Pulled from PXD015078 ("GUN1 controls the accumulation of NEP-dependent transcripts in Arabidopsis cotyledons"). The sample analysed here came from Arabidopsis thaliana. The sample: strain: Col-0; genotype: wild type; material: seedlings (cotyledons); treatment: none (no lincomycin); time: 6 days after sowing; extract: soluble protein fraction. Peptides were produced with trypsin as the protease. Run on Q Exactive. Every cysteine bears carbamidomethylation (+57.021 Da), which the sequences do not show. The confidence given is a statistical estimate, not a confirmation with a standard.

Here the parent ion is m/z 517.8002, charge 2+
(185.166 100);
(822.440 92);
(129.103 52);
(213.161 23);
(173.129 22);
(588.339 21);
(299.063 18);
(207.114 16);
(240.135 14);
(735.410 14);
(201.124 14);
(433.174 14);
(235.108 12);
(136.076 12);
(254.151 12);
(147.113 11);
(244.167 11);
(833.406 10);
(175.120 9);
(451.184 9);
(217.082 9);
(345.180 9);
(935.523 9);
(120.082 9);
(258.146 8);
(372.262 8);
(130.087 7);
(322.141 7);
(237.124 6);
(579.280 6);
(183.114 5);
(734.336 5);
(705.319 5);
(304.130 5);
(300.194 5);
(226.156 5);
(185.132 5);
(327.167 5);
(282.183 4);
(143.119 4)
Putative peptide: VISFSEKPK, near certain, 99%
PTMs: none; Matched intensity: 83%; Backbone bonds with an ion: 7 of 8; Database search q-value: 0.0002
Annotation:
- imm(F), 120.08
- y1-18, 129.10
- y1-17, 130.09
- y1, 147.11
- IS-28 internal, 173.13
- IS-18 internal, 183.11
- a2, 185.17
- IS internal, 201.12
- SF-28 internal, 207.11
- b2, 213.16
- SE internal, 217.08
- y2-18, 226.16
- SF internal, 235.11
- EK-18 internal, 240.14
- y2, 244.17
- EK internal, 258.15
- b3-18, 282.18
- b3, 300.19
- SFS-18 internal, 304.13
- SFS internal, 322.14
- SEK-18 internal, 327.17
- SEK internal, 345.18
- y3, 372.26
- SFSE internal, 451.18
- y5, 588.34
- y6, 735.41
- y7, 822.44
- y8, 935.52